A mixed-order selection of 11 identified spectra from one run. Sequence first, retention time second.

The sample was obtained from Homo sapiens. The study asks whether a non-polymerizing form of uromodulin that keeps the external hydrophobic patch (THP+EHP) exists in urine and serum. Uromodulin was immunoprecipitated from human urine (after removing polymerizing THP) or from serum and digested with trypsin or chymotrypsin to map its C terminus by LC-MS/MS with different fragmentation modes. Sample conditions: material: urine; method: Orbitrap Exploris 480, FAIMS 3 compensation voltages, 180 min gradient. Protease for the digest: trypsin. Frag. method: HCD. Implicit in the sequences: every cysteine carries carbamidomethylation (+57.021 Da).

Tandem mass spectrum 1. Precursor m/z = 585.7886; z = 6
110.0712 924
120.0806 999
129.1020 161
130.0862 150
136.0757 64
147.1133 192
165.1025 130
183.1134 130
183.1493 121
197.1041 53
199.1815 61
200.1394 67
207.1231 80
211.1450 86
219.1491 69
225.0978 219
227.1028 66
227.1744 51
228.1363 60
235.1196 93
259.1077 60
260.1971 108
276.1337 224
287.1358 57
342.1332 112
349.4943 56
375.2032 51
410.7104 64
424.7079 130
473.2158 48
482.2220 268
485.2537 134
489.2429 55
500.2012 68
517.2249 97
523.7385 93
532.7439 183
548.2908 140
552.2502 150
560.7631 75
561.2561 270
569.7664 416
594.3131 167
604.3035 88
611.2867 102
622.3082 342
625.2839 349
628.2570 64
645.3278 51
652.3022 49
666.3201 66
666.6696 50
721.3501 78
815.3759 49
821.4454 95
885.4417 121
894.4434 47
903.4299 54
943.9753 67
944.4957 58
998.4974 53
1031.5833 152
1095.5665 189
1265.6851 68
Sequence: HSLFHPEDTGQVFQVSHSFPHPLYDM(+15.99)SLLK (99%)
Identified fragments:
  110.0712 imm. H
  120.0806 imm. F
  129.1020 y1-18
  130.0862 y1-17
  136.0757 imm. Y
  147.1133 y1
  183.1493 int. PL-28
  197.1041 a2
  199.1815 int. LL-28
  200.1394 int. QV-28
  207.1231 int. HP-28
  211.1450 int. PL
  225.0978 b2
  227.1028 int. PE
  227.1744 int. LL
  228.1363 int. QV
  235.1196 int. HP
  260.1971 y2
  276.1337 int. FQ
  287.1358 int. TGQ
  375.2032 int. QVF
  424.7079 b7^2
  473.2158 b8-18^2
  482.2220 b8^2
  485.2537 b4
  500.2012 int. PEDTG
  523.7385 b9-18^2
  532.7439 b9^2
  548.2908 y9^2
  552.2502 b10-18^2
  561.2561 b10^2
  594.3131 a5
  604.3035 b5-18
  622.3082 b5
  625.2839 b11^2
  628.2570 int. PEDTGQ
  821.4454 y7-64
  885.4417 y7
  894.4434 y15^2
  943.9753 y16^2
  1031.5833 y9-64
  1095.5665 y9
  1265.6851 y11-64
tR = 95.9 min

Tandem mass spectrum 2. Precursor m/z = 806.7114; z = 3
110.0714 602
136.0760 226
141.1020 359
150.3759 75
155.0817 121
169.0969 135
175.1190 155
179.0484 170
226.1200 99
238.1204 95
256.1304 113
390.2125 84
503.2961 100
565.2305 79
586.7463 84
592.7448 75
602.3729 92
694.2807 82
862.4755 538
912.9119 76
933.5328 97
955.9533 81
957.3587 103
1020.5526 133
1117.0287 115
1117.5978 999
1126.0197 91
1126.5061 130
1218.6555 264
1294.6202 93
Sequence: APGTYSCYYHTPSAPYVLSQR (99%)
Identified fragments:
  110.0714 imm. H
  136.0760 imm. Y
  141.1020 a2
  155.0817 int. PG
  169.0969 b2
  175.1190 y1
  226.1200 b3
  238.1204 int. PGT-18
  256.1304 int. PGT
  390.2125 y3
  503.2961 y4
  602.3729 y5
  862.4755 y7
  912.9119 y15-17^2
  933.5328 y8
  955.9533 y16-18^2
  1020.5526 y9
  1117.0287 y19-17^2
  1117.5978 y10
  1218.6555 y11
tR = 68.2 min

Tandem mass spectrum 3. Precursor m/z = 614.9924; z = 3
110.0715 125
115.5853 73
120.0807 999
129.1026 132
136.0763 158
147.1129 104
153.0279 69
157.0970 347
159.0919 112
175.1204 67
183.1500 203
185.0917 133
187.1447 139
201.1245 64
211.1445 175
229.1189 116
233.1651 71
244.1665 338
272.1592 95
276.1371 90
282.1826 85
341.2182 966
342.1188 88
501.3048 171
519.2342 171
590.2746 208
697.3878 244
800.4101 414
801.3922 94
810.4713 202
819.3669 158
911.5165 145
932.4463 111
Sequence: SPPFFENLTLDLQPPK (99%)
Identified fragments:
  120.0807 imm. F
  129.1026 y1-18
  147.1129 y1
  157.0970 a2
  185.0917 b2
  201.1245 int. LD-28
  229.1189 int. LD
  244.1665 y2
  341.2182 y3
  697.3878 y6
  810.4713 y7
  819.3669 b7
  911.5165 y8
  932.4463 b8
tR = 128.9 min

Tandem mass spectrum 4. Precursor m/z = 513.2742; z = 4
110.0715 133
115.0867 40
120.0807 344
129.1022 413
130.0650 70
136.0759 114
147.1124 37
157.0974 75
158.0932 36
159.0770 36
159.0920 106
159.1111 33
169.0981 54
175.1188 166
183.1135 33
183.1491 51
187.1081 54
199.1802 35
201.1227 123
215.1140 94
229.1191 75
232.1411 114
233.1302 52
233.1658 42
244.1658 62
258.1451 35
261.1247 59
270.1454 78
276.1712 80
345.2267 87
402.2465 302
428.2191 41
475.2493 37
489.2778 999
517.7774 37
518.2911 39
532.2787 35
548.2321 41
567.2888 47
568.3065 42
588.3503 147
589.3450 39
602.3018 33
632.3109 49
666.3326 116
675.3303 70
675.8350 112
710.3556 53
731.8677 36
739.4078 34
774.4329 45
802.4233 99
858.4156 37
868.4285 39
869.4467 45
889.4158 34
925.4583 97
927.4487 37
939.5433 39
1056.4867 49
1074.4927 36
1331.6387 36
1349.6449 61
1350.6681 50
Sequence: FKELFHPYAESLVSGIGR (98%)
Identified fragments:
  110.0715 imm. H
  120.0807 imm. F
  136.0759 imm. Y
  158.0932 y1-17
  159.1111 int. VS-28
  169.0981 int. VS-18
  175.1188 y1
  183.1135 int. SL-18
  187.1081 int. VS
  201.1227 int. SL
  215.1140 y2-17
  232.1411 y2
  233.1302 int. PY-28
  258.1451 int. KE
  261.1247 int. PY
  276.1712 b2
  345.2267 y3
  402.2465 y4
  489.2778 y5
  518.2911 b4
  548.2321 int. PYAES
  567.2888 b9^2
  588.3503 y6
  666.3326 b11-18^2
  675.3303 b11^2
  675.8350 b11^2 iso1
  731.8677 b12^2
  774.4329 a6
  802.4233 b6
  1331.6387 b11-18
  1349.6449 b11
tR = 83.5 min

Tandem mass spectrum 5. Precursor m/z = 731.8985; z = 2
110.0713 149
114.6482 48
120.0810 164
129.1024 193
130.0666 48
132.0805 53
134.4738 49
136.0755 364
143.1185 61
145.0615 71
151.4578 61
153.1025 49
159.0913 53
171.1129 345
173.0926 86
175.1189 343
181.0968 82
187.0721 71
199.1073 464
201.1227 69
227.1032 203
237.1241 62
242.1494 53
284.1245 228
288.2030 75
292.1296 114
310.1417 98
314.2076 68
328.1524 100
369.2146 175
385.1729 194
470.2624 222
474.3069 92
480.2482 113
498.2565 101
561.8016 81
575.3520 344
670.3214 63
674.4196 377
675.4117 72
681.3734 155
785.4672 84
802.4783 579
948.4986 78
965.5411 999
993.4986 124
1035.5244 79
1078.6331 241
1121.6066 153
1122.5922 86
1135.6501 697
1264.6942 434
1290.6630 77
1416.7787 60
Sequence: TPEGLYQVTSVLR (99%)
Identified fragments:
  136.0755 imm. Y
  171.1129 a2
  175.1189 y1
  181.0968 b2-18
  187.0721 int. EG
  199.1073 b2
  201.1227 int. VT
  227.1032 int. PE
  284.1245 int. PEG
  288.2030 y2
  292.1296 int. YQ
  310.1417 b3-18
  328.1524 b3
  385.1729 b4
  470.2624 a5
  474.3069 y4
  480.2482 b5-18
  498.2565 b5
  575.3520 y5
  674.4196 y6
  681.3734 y12^2
  802.4783 y7
  965.5411 y8
  1078.6331 y9
  1135.6501 y10
  1264.6942 y11
tR = 86.7 min

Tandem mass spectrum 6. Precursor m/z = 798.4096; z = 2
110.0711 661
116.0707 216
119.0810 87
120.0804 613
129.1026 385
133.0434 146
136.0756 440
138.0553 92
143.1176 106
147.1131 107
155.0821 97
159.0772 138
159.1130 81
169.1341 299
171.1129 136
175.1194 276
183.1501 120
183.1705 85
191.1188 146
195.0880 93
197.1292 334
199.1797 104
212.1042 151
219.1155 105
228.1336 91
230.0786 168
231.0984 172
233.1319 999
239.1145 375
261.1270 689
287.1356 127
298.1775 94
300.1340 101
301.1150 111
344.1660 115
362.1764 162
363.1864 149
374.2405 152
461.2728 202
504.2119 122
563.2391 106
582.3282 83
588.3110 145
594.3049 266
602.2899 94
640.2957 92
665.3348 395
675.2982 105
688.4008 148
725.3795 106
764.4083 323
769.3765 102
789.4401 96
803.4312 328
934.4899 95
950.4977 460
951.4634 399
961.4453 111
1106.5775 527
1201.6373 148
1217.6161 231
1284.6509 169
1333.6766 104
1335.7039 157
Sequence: M(+15.99)LTQGVFDNLSNLK (99%)
Identified fragments:
  120.0804 imm. F
  129.1026 y1-18
  147.1131 y1
  197.1292 b2-64
  233.1319 a2
  261.1270 b2
  287.1356 int. TQG
  298.1775 b3-64
  344.1660 b3-18
  362.1764 b3
  374.2405 y3
  461.2728 y4
  582.3282 b6-64
  688.4008 y6
  803.4312 y7
  950.4977 y8
  1106.5775 y10
  1217.6161 y11-17
  1335.7039 y12
tR = 86.0 min

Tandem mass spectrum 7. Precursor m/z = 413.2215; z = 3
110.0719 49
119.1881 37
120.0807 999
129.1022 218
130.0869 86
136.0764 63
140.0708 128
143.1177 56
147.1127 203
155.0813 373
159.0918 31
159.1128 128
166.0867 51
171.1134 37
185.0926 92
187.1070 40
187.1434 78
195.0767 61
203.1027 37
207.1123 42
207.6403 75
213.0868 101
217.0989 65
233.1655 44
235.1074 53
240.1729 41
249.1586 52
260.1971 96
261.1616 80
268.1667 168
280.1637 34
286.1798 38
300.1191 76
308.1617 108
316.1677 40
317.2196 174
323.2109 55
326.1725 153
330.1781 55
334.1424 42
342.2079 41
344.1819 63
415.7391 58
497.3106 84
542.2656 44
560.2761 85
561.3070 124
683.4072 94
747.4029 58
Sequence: ETLFSVM(+15.99)PGLK (99%)
Identified fragments:
  120.0807 imm. F
  129.1022 y1-18
  130.0869 y1-17
  143.1177 int. GL-28
  147.1127 y1
  155.0813 int. PG
  159.1128 y3^2
  171.1134 int. GL
  187.1070 int. SV
  203.1027 a2
  207.1123 int. FS-28
  207.6403 y4^2
  213.0868 b2-18
  217.0989 int. FS-18
  233.1655 int. LF-28
  235.1074 int. FS
  260.1971 y2
  261.1616 int. LF
  268.1667 int. PGL
  317.2196 y3
  326.1725 b3-18
  334.1424 int. SVM(+15.99)
  344.1819 b3
  497.3106 y5-64
  560.2761 b5-18
  561.3070 y5
  683.4072 y7-64
  747.4029 y7
tR = 74.4 min

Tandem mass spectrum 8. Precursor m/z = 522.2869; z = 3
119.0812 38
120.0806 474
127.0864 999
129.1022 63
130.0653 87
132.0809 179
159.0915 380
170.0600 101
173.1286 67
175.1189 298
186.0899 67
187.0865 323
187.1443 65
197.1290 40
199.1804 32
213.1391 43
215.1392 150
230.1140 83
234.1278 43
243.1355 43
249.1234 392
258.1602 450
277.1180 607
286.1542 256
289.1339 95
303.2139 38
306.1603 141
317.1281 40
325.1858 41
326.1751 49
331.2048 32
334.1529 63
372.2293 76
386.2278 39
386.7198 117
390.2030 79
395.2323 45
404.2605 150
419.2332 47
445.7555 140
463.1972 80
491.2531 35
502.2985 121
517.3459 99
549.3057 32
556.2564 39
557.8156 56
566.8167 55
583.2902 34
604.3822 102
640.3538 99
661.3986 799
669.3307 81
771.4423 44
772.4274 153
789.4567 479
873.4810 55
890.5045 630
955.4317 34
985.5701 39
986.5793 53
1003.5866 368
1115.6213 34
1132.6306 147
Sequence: VWFELTQGSITKR (98%)
Identified fragments:
  120.0806 imm. F
  159.0915 imm. W
  175.1189 y1
  187.1443 int. LT-28
  197.1290 int. LT-18
  215.1392 int. LT
  230.1140 int. TQ
  243.1355 int. EL
  249.1234 int. FE-28
  258.1602 a2
  277.1180 int. FE
  286.1542 b2
  303.2139 y2
  306.1603 int. WF-28
  331.2048 y6^2
  334.1529 int. WF
  386.2278 y7-18^2
  386.7198 y7-17^2
  390.2030 int. FEL
  395.2323 y7^2
  404.2605 y3
  445.7555 y8^2
  463.1972 int. WFE
  491.2531 int. FELT
  502.2985 y9^2
  517.3459 y4
  557.8156 y10-18^2
  566.8167 y10^2
  604.3822 y5
  640.3538 y11^2
  661.3986 y6
  771.4423 y7-18
  772.4274 y7-17
  789.4567 y7
  873.4810 y8-17
  890.5045 y8
  985.5701 y9-18
  1003.5866 y9
  1132.6306 y10
tR = 70.5 min

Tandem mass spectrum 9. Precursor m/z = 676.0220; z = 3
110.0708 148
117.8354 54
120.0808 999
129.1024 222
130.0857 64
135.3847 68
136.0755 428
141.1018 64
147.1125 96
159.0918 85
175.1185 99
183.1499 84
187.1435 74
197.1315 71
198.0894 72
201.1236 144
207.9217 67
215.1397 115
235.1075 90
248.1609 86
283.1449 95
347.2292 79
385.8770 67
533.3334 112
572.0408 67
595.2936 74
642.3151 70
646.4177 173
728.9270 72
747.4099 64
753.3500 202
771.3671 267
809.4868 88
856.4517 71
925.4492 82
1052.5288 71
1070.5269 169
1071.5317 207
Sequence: EIDREQIADFYLSVVTK (99%)
Identified fragments:
  120.0808 imm. F
  129.1024 y1-18
  130.0857 y1-17
  136.0755 imm. Y
  147.1125 y1
  201.1236 int. LS
  215.1397 a2
  248.1609 y2
  347.2292 y3
  533.3334 y5
  646.4177 y6
  753.3500 b6-18
  771.3671 b6
  809.4868 y7
  1070.5269 b9
  1071.5317 b9 iso1
tR = 113.7 min

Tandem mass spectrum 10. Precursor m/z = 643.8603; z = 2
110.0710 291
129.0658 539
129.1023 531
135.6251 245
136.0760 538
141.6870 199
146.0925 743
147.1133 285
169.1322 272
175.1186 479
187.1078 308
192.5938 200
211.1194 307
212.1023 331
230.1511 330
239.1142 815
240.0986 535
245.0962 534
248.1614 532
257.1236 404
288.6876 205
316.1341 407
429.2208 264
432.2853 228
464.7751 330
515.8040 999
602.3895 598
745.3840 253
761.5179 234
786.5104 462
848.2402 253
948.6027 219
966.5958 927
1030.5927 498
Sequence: QQPM(+15.99)ALAVALTK (99%)
Identified fragments:
  129.1023 y1-18
  147.1133 y1
  230.1511 y2-18
  239.1142 b2-18
  240.0986 b2-17
  248.1614 y2
  257.1236 b2
  316.1341 int. PM(+15.99)A
  429.2208 int. PM(+15.99)AL
  432.2853 y4
  515.8040 y10^2
  602.3895 y6
  786.5104 y8
  966.5958 y10-64
  1030.5927 y10
tR = 53.2 min

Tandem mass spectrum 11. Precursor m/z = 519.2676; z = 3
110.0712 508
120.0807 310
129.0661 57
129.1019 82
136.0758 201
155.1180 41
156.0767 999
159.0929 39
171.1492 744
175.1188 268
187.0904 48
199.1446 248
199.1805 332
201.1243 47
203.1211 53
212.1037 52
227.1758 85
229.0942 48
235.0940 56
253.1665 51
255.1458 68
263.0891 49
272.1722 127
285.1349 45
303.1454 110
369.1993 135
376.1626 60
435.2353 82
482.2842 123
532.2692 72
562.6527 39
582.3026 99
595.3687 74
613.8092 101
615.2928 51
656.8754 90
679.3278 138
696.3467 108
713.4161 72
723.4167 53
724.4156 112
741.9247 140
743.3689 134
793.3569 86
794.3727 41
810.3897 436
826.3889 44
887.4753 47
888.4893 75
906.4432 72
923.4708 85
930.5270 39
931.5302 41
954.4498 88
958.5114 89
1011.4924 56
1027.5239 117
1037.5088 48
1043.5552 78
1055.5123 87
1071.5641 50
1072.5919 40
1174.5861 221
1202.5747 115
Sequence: VVMMIRPNPNTFH (99%)
Identified fragments:
  110.0712 imm. H
  120.0807 imm. F
  156.0767 y1
  171.1492 a2
  199.1446 b2
  285.1349 y2-18
  303.1454 y2
  613.8092 y10^2
  615.2928 y5
  679.3278 y11^2
  826.3889 y7
Probably mixed in: AGLLRPDYALLGHR, charge 3, m/z 517.96; its peaks: b2 129.0661, y1 175.1188, y3 369.1993, y4 482.2842, y5 595.3687, b7 723.4167
tR = 57.3 min